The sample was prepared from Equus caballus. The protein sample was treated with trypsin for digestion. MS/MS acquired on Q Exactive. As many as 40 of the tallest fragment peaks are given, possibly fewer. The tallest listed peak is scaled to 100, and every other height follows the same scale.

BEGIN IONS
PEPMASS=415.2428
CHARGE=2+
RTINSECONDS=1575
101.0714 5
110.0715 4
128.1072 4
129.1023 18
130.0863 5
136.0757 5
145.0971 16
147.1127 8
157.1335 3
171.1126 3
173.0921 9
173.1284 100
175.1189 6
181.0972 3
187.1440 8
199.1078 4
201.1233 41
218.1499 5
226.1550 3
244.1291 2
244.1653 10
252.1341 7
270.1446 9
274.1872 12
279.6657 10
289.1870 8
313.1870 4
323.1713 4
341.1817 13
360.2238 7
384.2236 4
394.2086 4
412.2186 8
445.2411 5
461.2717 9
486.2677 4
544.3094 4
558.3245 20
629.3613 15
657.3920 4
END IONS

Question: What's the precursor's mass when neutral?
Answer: Taking the proton mass 1.00728 off the m/z and then multiplying by 2 gives 828.471 Da.

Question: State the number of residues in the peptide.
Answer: It contains 9 residues.

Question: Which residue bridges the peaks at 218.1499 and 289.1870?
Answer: The distance between the peaks is 71.0371, which fits the residue mass of alanine (A), 71.0371.

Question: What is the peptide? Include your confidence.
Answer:
  SLAPTAAAK | high, 99%

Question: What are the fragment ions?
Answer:
y1: 147.1127
y2: 218.1499
y3: 289.1870
y4: 360.2238
y5: 461.2717
y6: 558.3245
y6^2: 279.6657
y7: 629.3613
b2: 201.1233
y1-H2O: 129.1023
y1-NH3: 130.0863
a2: 173.1284
a3: 244.1653
internal-TA-CO: 145.0971
internal-PT-CO: 171.1126
internal-TA: 173.0921
internal-PT-H2O: 181.0972
internal-PT: 199.1078
internal-TAA: 244.1291
internal-APT-H2O: 252.1341
internal-APT: 270.1446
internal-APTA: 341.1817
internal-PTAAA: 412.2186

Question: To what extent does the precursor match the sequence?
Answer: The expected m/z is 415.2425, making the error +0.6 ppm.

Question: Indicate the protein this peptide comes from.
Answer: Inter-alpha-trypsin inhibitor heavy chain 2 (ITIH2, F7DAF6), residues 597 to 605.